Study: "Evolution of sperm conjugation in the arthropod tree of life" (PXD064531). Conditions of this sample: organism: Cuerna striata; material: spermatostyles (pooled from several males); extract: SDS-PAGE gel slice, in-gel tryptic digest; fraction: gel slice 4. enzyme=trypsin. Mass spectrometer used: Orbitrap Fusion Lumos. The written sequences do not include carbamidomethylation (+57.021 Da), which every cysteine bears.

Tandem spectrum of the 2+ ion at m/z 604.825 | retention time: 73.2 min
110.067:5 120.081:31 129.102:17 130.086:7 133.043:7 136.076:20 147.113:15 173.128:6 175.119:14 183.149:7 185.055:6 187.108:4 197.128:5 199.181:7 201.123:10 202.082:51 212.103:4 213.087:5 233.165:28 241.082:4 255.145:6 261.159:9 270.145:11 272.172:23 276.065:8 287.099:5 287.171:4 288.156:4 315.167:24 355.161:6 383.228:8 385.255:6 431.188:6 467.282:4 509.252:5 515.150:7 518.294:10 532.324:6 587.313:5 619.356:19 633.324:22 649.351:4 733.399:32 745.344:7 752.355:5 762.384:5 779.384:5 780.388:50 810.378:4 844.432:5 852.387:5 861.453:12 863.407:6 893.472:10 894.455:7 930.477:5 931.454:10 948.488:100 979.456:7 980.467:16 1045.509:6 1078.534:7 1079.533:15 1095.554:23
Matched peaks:
y8	948.49
NS internal	202.08
y6	733.40
F immonium	120.08
a2	233.17
y2	272.17
y9	1095.55
y5	619.36
y1	175.12
y7	861.45
y8-17	931.45
b2	261.16
y9-17	1078.53
y4	532.32
y3	385.26
y2-17	255.15
y7-17	844.43
y8-18	930.48
Proposed sequence: IFSQNSFIPR [firm]
Mods: none
Share of listed intensity explained: 49%
Backbone bonds with an ion: 9 of 9
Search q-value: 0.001
From protein: Vitellogenin domain-containing protein (g.43791, A0A1B6EM12)
Protein positions: 442-451
Observed mass: 1207.635 Da
Residues the ladder does not order: none